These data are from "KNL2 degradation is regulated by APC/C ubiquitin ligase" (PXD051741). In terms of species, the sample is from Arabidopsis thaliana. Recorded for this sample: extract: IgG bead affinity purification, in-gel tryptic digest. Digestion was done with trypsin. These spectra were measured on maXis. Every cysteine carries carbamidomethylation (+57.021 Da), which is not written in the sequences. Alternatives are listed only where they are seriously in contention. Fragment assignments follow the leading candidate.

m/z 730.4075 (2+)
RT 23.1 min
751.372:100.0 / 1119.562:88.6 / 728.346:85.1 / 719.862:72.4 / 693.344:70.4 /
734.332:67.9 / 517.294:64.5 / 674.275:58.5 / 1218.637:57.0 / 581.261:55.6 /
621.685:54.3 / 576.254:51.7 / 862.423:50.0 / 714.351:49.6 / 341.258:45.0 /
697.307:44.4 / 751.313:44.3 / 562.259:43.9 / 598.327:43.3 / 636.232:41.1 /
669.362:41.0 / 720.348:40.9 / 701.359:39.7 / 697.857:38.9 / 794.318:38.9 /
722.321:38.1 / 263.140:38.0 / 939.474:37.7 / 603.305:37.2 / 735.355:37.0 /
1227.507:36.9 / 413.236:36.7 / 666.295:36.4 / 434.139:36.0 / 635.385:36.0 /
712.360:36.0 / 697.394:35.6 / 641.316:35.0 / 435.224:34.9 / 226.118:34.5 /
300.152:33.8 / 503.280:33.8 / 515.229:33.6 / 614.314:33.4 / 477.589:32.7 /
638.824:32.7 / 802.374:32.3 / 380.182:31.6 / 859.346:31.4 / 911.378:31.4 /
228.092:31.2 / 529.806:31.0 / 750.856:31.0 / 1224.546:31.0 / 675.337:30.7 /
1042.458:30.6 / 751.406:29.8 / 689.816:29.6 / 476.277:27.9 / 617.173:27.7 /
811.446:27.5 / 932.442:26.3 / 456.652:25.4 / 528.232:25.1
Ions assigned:
503.280 → y4
862.423 → y8
1119.562 → y11
1218.637 → y12
341.258 → b3
ID: KIVSVASNASQDIK (90%)
PTMs: none
Chemical formula: C62H110N18O22
Matched intensity: 10%
Observed mass: 1458.800 Da